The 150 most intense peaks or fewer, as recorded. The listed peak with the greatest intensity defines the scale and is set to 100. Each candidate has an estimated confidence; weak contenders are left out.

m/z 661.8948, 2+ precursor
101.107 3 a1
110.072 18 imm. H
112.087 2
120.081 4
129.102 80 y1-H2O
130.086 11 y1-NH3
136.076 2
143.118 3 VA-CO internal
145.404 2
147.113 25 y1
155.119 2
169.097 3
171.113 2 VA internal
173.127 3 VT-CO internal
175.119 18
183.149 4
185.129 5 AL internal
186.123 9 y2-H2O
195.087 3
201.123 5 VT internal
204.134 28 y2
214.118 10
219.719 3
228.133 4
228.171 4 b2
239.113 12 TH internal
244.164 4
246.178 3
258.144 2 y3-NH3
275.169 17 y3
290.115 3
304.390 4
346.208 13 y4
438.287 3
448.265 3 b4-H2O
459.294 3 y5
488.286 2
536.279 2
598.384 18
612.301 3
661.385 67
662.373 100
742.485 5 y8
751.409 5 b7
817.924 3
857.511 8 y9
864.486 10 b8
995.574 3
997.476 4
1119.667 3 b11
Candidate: KVTHDVALIAAGK
Estimated confidence: near certain
Mods: none
Formula: C59H103N17O17
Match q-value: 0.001
Observed mass: 1321.775 Da
Order not shown by the fragments: K1-V2, T3-H4, V6-A7

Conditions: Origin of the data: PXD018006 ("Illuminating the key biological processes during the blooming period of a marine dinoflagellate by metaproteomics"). The sample analysed here came from Prorocentrum donghaiense. Recorded for this sample: material: cells (field phytoplankton); setting: coastal sea, dinoflagellate bloom area; extract: tryptic peptides, high-pH reversed-phase fraction. Protease used: trypsin. Instrument: Q Exactive HF (fragmentation by HCD).